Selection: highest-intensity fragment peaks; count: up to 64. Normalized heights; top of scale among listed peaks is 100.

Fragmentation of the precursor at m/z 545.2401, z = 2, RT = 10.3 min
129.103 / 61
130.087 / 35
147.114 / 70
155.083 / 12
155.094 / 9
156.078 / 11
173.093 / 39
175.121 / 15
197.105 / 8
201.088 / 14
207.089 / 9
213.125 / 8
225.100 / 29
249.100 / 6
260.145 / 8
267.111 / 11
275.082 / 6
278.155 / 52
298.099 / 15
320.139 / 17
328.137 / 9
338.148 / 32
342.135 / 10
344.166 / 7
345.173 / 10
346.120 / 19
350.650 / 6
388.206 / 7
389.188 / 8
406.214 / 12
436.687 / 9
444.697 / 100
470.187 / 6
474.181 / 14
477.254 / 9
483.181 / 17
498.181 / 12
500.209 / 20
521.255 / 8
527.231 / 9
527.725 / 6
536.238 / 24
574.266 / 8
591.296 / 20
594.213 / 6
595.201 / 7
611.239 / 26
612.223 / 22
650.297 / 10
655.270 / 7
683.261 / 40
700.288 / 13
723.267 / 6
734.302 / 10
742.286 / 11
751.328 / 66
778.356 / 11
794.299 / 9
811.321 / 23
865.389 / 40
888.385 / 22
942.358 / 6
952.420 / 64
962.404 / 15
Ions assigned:
ion	m/z
y1	175.121
a2	197.105
b2-H2O	207.089
b2	225.100
y4	521.255
precursor-H2O(2+)	536.238
y5	650.297
y6	778.356
y7	865.389
y8	952.420
Suggested sequence: HSSQESMQR [99%]
Modified residues: none
Precursor error: -1.2 ppm
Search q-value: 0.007
Source protein: BRCA2-interacting transcriptional repressor EMSY (LOC113493186, A0A7E5VEX5)
Position in protein: 862-870
Species: Trichoplusia ni

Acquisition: The biological material was derived from Trichoplusia ni. Sample details: strain: High Five cells; material: purified recombinant human UBR4/KCMF1/CALM1 complex with copurified insect proteins; extract: HisTrap affinity and size-exclusion purification. The peptides come from proteins digested with trypsin. Instrument = Orbitrap Exploris 480; fragmentation = HCD.